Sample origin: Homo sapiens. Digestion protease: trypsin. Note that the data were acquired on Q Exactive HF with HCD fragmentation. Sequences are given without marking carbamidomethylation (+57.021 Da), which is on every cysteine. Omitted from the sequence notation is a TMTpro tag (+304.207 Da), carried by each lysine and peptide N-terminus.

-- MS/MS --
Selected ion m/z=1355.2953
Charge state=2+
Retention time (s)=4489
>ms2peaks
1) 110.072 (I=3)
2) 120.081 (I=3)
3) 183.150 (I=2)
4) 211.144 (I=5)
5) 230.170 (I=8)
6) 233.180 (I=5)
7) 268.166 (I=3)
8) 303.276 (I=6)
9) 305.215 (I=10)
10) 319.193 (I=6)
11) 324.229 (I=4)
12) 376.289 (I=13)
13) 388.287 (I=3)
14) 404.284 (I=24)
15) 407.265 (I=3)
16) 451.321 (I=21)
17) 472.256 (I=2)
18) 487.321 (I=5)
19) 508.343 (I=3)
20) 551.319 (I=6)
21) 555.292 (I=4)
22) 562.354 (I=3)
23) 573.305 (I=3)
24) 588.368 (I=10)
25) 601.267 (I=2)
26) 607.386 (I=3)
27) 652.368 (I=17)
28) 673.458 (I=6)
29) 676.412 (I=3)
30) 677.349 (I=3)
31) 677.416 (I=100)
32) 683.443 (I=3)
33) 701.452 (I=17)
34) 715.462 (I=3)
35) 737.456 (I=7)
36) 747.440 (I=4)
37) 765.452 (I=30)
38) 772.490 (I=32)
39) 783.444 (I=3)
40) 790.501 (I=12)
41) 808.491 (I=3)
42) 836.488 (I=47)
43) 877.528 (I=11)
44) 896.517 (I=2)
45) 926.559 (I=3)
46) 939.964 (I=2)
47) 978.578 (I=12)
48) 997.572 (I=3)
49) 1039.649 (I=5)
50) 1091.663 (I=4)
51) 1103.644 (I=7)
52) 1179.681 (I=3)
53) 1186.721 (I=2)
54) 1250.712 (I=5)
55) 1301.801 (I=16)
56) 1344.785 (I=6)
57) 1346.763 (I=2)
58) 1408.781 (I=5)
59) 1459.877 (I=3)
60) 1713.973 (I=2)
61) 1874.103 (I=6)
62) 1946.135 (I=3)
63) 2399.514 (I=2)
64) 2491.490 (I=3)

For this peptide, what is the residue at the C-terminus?
Lysine, symbol K.

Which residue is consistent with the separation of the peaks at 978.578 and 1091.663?
Measured gap 113.085 versus residue mass 113.084: a match to leucine or isoleucine (L/I).

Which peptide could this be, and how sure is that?
VM(ox)TIAPGLFGTPLLTSLPEK
P(correct): 0.99

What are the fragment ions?
451.321 = y1, 677.416 = y3, 790.501 = y4, 877.528 = y5, 978.578 = y6, 1091.663 = y7, 1301.801 = y9, 1459.877 = y11, 1874.103 = y15, 404.284 = b1, 551.319 = b2, 652.368 = b3, 765.452 = b4, 836.488 = b5, 1103.644 = b8, 1250.712 = b9, 1408.781 = b11, 562.354 = y2-18, 772.490 = y4-18, 487.321 = b2-64, 588.368 = b3-64, 701.452 = b4-64, 747.440 = b4-18, 926.559 = b7-64, 1039.649 = b8-64, 1186.721 = b9-64, 1344.785 = b11-64, 376.289 = a1, 737.456 = a4, 808.491 = a5, 183.150 = internal PL-28, 211.144 = internal PL, 268.166 = internal PGL, 324.229 = internal PLL, 472.256 = internal PGLFG, 573.305 = internal PGLFGT, 120.081 = Imm-F, 305.215 = intact tag

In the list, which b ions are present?
b1, b2, b3, b4, b5, b8, b9 and b11.

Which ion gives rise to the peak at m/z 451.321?
Peak at m/z 451.321, assigned y1: the last residue (K), charge 1+.